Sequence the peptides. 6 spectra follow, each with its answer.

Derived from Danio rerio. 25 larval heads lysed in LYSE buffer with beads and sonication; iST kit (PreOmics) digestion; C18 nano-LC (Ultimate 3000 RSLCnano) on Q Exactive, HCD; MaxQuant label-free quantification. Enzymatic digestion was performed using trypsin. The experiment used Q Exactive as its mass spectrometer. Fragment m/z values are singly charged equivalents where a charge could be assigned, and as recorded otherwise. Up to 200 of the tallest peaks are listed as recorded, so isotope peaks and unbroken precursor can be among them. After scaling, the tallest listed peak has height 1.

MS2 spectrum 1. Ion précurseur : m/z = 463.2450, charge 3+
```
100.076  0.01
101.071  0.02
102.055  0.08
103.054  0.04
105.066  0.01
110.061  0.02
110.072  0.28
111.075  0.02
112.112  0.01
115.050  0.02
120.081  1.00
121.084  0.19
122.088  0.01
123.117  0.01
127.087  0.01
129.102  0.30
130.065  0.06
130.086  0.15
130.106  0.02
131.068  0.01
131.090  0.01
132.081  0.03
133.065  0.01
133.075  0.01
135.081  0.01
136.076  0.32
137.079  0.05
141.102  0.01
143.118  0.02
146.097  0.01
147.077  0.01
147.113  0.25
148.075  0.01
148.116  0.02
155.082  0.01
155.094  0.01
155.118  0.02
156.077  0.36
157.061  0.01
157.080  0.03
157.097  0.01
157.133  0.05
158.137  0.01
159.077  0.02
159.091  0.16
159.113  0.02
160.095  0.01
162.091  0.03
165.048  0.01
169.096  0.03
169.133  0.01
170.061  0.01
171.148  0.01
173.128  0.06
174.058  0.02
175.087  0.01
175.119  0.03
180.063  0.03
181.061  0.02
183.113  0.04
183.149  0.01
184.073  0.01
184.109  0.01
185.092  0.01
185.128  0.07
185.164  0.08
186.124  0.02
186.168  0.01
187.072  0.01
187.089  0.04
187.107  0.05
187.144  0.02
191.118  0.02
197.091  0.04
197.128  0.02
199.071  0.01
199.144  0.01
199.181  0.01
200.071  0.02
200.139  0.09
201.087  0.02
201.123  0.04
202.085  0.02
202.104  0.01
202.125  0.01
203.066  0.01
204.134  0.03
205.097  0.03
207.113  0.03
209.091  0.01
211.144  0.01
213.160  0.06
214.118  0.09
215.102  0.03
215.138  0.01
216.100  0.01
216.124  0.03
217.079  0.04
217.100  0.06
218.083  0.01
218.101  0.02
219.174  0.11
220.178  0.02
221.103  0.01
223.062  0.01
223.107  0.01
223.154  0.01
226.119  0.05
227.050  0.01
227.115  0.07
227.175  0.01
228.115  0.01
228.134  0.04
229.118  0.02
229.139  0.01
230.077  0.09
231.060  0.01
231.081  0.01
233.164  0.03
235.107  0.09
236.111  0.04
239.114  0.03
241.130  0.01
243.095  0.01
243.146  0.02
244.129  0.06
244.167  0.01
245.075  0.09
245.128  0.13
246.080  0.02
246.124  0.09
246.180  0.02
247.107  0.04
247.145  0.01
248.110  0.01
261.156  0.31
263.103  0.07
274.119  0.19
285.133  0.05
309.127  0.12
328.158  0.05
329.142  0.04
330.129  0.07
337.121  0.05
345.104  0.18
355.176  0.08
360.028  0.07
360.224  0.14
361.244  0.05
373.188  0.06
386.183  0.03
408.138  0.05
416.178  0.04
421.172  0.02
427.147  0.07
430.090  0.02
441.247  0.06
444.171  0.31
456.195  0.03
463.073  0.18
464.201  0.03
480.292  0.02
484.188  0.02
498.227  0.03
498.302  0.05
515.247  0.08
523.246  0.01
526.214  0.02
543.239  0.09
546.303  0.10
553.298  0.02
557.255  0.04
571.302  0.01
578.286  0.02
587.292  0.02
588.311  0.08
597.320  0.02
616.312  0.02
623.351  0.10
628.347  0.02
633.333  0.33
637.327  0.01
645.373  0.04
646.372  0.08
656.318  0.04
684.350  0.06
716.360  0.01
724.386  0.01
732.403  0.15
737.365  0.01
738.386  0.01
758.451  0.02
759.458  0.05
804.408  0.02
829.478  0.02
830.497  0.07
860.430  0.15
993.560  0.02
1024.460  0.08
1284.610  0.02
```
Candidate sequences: {"VNDDVIVSWVNK": "99%"}
Modifications: none
Calculated monoisotopic mass: 1386.7143 Da
Mass error: -0.8 ppm
Intensity explained: 31%
Cleavages seen: 10 of 11
Protein match: Plastin-3 (pls3, Q6DG81)
Order not shown by the fragments: V1-N2
Annotation:
147.113: y1
261.156: y2
360.224: y3
546.303: y4
633.333: y5
732.403: y6
214.118: b2
329.142: b3
444.171: b4
543.239: b5
656.318: b6
129.102: y1-H2O
130.086: y1-NH3
243.146: y2-H2O
244.129: y2-NH3
616.312: y5-NH3
197.091: b2-NH3
427.147: b4-NH3
526.214: b5-NH3
186.124: a2
416.178: a4
515.247: a5
330.129: internal DDV
345.104: internal NDD
355.176: internal VSW-H2O
373.188: internal VSW
159.091: imm W
130.106: y1-H2O 13C
131.090: y1-NH3 13C
148.116: y1 13C
160.095: imm W 13C

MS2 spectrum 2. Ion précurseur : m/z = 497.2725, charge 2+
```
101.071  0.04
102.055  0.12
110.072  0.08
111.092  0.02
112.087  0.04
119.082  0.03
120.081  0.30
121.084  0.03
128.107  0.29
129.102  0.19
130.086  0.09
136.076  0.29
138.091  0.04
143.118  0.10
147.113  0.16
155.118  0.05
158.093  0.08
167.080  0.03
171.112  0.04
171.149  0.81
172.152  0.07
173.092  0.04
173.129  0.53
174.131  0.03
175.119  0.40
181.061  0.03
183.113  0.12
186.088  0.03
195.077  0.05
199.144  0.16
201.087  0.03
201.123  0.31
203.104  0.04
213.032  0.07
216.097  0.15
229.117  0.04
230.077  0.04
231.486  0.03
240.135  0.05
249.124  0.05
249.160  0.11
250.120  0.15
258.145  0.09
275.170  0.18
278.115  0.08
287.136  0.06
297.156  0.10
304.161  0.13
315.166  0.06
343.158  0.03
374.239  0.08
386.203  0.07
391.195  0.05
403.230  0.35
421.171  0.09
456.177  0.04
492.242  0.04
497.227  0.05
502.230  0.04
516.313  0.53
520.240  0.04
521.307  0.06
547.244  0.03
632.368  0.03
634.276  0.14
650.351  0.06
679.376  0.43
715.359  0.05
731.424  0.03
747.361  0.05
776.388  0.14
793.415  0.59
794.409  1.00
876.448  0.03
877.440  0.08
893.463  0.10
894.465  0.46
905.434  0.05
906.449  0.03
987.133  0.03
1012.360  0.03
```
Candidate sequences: {"VTNYIVER": "99%"}
Modifications: none
Calculated monoisotopic mass: 992.5291 Da
Mass error: +1.4 ppm
Intensity explained: 50%
Cleavages seen: 7 of 7
Protein match: Titin isoform X1 (ttn.2, A0AC58GHF7)
Order not shown by the fragments: none
Annotation:
175.119: y1
304.161: y2
403.230: y3
516.313: y4
679.376: y5
793.415: y6
894.465: y7
201.123: b2
315.166: b3
158.093: y1-NH3
287.136: y2-NH3
386.203: y3-NH3
776.388: y6-NH3
877.440: y7-NH3
183.113: b2-H2O
297.156: b3-H2O
173.129: a2
216.097: internal TN
229.117: internal VE
250.120: internal NY-CO
278.115: internal NY
391.195: internal NYI
492.242: internal TNYI
102.055: imm E
112.087: imm R-NH3
136.076: imm Y
174.131: a2 13C

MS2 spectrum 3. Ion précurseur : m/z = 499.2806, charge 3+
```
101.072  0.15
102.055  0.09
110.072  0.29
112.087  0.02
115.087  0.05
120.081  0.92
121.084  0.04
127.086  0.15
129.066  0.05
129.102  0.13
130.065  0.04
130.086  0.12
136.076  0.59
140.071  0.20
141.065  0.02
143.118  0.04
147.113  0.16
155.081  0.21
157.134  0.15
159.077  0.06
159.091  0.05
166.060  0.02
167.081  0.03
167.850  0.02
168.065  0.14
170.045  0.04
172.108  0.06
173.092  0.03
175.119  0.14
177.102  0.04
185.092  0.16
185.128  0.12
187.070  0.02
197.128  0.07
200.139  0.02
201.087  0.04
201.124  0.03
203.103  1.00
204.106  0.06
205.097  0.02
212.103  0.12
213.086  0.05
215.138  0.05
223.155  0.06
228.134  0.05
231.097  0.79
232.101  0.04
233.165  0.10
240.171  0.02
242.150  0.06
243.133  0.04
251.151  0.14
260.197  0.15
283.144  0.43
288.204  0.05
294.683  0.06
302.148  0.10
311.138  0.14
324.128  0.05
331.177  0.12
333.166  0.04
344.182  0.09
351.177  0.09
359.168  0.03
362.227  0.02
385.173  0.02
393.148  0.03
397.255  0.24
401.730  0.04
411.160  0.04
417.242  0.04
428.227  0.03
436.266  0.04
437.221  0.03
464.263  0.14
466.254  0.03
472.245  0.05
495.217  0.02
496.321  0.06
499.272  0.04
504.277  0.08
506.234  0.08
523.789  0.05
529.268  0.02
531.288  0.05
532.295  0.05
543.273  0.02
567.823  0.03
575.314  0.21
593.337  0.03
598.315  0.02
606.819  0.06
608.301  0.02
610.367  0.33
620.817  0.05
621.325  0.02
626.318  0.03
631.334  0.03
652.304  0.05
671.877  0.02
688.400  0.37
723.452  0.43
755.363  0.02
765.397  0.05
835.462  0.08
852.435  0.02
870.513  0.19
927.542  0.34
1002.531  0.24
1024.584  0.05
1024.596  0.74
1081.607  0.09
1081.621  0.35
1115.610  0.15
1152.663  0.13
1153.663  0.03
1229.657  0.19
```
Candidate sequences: {"TEIAGPGFINVHLK": "99%"}
Modifications: none
Calculated monoisotopic mass: 1494.8195 Da
Mass error: +0.3 ppm
Intensity explained: 62%
Cleavages seen: 12 of 13
Protein match: Arginine--tRNA ligase, cytoplasmic (rars1, Q7ZVF4)
Order not shown by the fragments: T1-E2
Annotation:
147.113: y1
260.197: y2
397.255: y3
496.321: y4
610.367: y5
723.452: y6
362.227: y6^2
870.513: y7
927.542: y8
1024.596: y9
1081.621: y10
1152.663: y11
231.097: b2
344.182: b3
472.245: b5
626.318: b7
129.102: y1-H2O
130.086: y1-NH3
593.337: y5-NH3
213.086: b2-H2O
608.301: b7-H2O
203.103: a2
101.072: internal AG-CO
127.086: internal GP-CO
129.066: internal AG
155.081: internal GP
157.134: internal IA-CO
177.102: internal GF-CO
185.128: internal IA
200.139: internal IN-CO
205.097: internal GF
212.103: internal GPG
215.138: internal EI-CO
223.155: internal HL-CO
228.134: internal IN
242.150: internal IAG
243.133: internal EI
251.151: internal HL
302.148: internal PGF
351.177: internal NVH
464.263: internal INVH
102.055: imm E
110.072: imm H
120.081: imm F
121.084: imm F 13C
204.106: a2 13C
232.101: b2 13C
1153.663: y11 13C

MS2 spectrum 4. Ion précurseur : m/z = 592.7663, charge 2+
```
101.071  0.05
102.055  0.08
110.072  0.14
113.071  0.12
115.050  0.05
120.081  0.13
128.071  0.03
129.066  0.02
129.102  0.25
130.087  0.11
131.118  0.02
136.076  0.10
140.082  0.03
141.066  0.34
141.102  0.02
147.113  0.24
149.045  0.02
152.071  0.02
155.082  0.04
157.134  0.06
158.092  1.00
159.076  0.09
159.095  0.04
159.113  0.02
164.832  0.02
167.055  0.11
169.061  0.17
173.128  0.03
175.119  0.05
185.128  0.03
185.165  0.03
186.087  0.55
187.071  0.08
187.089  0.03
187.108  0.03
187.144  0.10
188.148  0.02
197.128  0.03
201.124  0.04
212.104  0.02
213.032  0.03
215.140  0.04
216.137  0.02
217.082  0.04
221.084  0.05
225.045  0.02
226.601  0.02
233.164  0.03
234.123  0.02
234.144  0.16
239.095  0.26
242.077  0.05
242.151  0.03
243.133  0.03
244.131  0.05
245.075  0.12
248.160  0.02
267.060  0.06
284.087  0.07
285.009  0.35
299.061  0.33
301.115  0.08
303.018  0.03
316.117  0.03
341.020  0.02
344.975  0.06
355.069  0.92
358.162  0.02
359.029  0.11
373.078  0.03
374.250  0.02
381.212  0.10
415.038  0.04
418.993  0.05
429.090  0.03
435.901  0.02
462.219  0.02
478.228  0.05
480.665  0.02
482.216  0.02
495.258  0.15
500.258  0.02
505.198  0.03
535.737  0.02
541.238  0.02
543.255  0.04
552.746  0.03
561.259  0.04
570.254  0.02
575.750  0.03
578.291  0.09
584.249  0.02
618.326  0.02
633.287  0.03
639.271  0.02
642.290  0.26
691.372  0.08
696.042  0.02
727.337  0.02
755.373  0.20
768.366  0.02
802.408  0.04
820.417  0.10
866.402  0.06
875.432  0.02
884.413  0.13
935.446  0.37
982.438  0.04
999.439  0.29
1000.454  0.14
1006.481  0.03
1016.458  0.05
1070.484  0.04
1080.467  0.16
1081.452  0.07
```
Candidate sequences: {"NADELM[Oxidation]NFSK": "99%"}
Modifications: oxidation on M6
Calculated monoisotopic mass: 1183.5179 Da
Mass error: +0.1 ppm
Intensity explained: 47%
Cleavages seen: 9 of 9
Protein match: T-complex protein 1 subunit theta isoform X1 (cct8, A0ACD6B7F7)
Order not shown by the fragments: none
Annotation:
147.113: y1
234.144: y2
381.212: y3
495.258: y4
642.290: y5
755.373: y6
884.413: y7
999.439: y8
1070.484: y9
535.737: y9^2
186.087: b2
301.115: b3
129.102: y1-H2O
130.087: y1-NH3
216.137: y2-H2O
478.228: y4-NH3
578.291: y5-CH4SO
691.372: y6-CH4SO
820.417: y7-CH4SO
866.402: y7-H2O
935.446: y8-CH4SO
1006.481: y9-CH4SO
169.061: b2-NH3
284.087: b3-NH3
158.092: a2
584.249: p-NH3^2
358.162: internal DEL
505.198: internal DELM[Oxidation]
102.055: imm E
120.081: imm F
159.095: a2 13C
187.089: b2 13C

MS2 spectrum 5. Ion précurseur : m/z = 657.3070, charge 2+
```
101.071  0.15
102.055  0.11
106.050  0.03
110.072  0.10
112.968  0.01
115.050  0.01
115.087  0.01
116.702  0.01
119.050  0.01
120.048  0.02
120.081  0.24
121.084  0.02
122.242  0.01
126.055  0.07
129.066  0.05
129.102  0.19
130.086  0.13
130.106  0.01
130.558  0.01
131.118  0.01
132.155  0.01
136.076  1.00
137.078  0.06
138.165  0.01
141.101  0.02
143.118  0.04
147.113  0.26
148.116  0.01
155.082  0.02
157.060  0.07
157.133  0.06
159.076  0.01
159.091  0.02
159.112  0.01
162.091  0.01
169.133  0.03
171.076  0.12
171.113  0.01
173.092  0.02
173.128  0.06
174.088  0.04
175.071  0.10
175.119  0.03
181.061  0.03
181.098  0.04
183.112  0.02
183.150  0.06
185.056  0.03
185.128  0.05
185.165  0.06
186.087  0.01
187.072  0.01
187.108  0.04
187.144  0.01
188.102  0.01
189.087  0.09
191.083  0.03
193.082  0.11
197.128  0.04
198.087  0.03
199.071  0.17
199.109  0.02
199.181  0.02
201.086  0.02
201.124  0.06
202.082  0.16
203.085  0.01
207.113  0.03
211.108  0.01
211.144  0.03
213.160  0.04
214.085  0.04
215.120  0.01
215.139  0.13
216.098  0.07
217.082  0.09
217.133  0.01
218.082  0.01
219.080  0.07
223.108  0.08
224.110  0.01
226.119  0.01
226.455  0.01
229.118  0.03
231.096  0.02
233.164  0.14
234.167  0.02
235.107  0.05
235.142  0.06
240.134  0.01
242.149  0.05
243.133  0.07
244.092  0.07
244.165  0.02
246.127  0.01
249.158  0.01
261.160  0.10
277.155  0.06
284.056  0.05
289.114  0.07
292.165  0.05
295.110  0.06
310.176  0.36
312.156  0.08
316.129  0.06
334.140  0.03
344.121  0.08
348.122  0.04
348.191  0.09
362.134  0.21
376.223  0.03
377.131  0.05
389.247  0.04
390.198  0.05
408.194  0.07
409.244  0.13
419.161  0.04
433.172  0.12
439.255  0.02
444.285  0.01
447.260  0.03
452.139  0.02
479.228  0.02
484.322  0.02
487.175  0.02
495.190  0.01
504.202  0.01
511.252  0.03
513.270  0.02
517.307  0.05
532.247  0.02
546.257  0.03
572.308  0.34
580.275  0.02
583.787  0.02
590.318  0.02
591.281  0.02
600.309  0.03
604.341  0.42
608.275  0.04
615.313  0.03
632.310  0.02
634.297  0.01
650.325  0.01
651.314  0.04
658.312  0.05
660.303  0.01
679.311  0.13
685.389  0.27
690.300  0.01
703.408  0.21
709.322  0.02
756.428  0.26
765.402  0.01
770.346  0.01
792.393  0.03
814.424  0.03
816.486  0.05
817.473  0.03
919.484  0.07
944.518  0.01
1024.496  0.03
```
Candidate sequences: {"LFM[Oxidation]AEALQSNSS": "90%"}
Modifications: oxidation on M3
Calculated monoisotopic mass: 1312.5969 Da
Mass error: +1.9 ppm
Intensity explained: 15%
Cleavages seen: 8 of 11
Protein match: Eukaryotic translation initiation factor 3 subunit H-A (eif3ha, Q6AXJ2)
Order not shown by the fragments: L1-F2, Q8-N10
Annotation:
106.050: y1
193.082: y2
261.160: b2
408.194: b3
479.228: b4
608.275: b5
679.311: b6
792.393: b7
175.071: y2-H2O
289.114: y3-H2O
377.131: y4-NH3
504.202: y5-H2O
615.313: b6-CH4SO
233.164: a2
580.275: a5
651.314: a6
101.071: imm Q
102.055: imm E
120.081: imm F
121.084: imm F 13C
234.167: a2 13C

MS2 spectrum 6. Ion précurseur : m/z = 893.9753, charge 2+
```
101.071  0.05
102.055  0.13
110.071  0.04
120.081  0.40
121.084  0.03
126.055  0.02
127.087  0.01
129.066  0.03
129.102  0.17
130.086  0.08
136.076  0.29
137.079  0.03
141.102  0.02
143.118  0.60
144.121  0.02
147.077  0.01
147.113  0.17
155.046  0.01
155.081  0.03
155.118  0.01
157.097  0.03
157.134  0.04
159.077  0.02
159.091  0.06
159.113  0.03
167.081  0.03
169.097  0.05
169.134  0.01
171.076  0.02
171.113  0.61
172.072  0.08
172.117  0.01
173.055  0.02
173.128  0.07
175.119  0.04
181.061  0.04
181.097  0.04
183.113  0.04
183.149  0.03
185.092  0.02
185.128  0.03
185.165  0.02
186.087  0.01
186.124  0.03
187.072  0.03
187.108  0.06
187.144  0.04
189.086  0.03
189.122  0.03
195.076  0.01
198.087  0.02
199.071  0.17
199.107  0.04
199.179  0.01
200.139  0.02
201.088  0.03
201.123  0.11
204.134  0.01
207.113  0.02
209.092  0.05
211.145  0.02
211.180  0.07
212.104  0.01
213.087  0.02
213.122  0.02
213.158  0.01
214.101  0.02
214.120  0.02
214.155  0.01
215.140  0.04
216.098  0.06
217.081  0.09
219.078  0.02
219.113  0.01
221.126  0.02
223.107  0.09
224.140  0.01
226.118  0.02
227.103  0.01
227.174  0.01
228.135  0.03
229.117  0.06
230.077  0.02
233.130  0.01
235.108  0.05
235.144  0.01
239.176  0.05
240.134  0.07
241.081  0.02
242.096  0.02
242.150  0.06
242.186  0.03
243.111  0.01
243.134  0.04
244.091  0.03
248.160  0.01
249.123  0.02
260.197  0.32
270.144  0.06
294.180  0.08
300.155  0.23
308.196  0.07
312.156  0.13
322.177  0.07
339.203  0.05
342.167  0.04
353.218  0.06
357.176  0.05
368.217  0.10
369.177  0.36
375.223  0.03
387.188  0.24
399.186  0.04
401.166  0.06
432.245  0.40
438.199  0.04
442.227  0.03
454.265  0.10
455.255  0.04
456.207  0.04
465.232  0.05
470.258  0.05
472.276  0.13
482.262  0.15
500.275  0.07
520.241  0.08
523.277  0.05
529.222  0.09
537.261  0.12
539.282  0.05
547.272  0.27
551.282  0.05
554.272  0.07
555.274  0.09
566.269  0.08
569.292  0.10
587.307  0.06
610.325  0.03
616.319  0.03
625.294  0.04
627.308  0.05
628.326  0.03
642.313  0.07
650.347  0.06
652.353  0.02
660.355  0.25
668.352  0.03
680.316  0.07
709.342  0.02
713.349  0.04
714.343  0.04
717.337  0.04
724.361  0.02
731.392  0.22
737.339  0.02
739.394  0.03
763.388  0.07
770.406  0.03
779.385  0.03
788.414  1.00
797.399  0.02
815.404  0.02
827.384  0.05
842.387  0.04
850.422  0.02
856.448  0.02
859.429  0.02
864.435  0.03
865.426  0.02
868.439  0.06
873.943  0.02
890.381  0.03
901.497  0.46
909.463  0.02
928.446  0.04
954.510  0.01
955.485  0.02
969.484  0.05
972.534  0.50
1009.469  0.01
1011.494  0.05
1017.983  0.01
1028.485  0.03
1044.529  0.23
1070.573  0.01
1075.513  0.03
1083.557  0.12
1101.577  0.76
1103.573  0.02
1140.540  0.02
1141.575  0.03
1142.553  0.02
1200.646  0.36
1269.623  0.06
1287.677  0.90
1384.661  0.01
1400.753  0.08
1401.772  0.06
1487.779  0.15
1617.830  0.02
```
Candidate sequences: {"GIESLSVEALGALDGDLK": "99%"}
Modifications: none
Calculated monoisotopic mass: 1785.9360 Da
Mass error: +0.0 ppm
Intensity explained: 62%
Cleavages seen: 16 of 17
Protein match: creatine kinase (ckbb, Q8AY63)
Order not shown by the fragments: G1-I2
Annotation:
147.113: y1
260.197: y2
375.223: y3
432.245: y4
547.272: y5
660.355: y6
731.392: y7
788.414: y8
901.497: y9
972.534: y10
1101.577: y11
1200.646: y12
1287.677: y13
1400.753: y14
171.113: b2
300.155: b3
387.188: b4
500.275: b5
587.307: b6
129.102: y1-H2O
130.086: y1-NH3
242.186: y2-H2O
770.406: y8-H2O
1083.557: y11-H2O
369.177: b4-H2O
482.262: b5-H2O
569.292: b6-H2O
797.399: b8-H2O
868.439: b9-H2O
143.118: a2
472.276: a5
101.071: internal GA-CO
129.066: internal GA
157.134: internal AL-CO
159.113: internal SV-CO
169.097: internal SV-H2O
173.055: internal DG
173.128: internal SL-CO
183.113: internal SL-H2O
185.128: internal AL
187.108: internal SV
189.086: internal ES-CO
199.071: internal ES-H2O
201.088: internal EA
201.123: internal SL
215.140: internal IE-CO
217.081: internal ES
229.117: internal VE
242.150: internal ALG
243.134: internal IE
357.176: internal GALD
401.166: internal LDGD
102.055: imm E
144.121: a2 13C
172.117: b2 13C